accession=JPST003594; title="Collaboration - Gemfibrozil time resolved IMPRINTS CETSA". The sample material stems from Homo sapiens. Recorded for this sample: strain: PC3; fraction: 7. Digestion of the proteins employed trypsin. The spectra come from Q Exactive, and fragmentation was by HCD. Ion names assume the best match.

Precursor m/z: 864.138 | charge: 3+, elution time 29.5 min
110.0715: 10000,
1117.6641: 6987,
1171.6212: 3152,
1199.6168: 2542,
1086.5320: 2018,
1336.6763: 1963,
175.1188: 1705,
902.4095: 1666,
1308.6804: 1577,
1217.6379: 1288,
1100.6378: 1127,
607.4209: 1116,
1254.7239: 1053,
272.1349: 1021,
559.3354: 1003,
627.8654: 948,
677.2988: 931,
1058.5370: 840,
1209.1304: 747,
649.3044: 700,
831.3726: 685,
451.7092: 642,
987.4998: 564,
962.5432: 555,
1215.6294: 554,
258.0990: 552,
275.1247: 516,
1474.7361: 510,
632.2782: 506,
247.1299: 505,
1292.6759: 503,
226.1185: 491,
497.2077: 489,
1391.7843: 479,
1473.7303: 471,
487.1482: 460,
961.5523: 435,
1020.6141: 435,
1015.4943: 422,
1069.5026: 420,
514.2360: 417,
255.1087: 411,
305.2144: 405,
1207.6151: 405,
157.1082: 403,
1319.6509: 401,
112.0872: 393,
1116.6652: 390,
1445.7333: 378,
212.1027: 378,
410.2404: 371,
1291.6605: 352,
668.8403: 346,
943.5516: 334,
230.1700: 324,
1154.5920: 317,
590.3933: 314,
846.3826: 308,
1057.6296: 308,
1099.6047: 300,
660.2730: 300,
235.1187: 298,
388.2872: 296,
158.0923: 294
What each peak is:
immonium H	110.0715
immonium R-NH3	112.0872
y1-H2O+	157.1082
y1-NH3+	158.0923
y1+	175.1188
internal PN	212.1027
internal PGA	226.1185
internal HP	235.1187
internal HH-CO	247.1299
b2-NH3+	255.1087
b2+	272.1349
internal HH	275.1247
tag ion	305.2144
internal PGAIA	410.2404
b8++	451.7092
b4-NH3+	497.2077
b4+	514.2360
y7++	559.3354
y2-NH3+	590.3933
y2+	607.4209
y8++	627.8654
a5+	649.3044
b5-NH3+	660.2730
b12++	668.8403
b5+	677.2988
b7+	831.3726
b8+	902.4095
internal PNVAEK(+304.21)	943.5516
a9+	987.4998
b9+	1015.4943
y6+	1020.6141
a10+	1058.5370
b10-NH3+	1069.5026
b10+	1086.5320
y7-NH3+	1100.6378
y7+	1117.6641
a11+	1171.6212
b11+	1199.6168
y19-NH3++	1209.1304
y19++	1217.6379
y8+	1254.7239
a12+	1308.6804
b12-NH3+	1319.6509
b12+	1336.6763
y9+	1391.7843
a13+	1445.7333
b13+	1473.7303
b13+ 13C	1474.7361
Proposed sequence: RDQNYPGAIAIHHPNVAEK(+304.21)R (confidence 0.99)
Chemical formula: C107[13C]7H181N35[15N]2O32
Share of listed intensity explained: 89%
From protein: Protease 1 (P15636)
Location: 342-361
Neutral mass: 2589.392 Da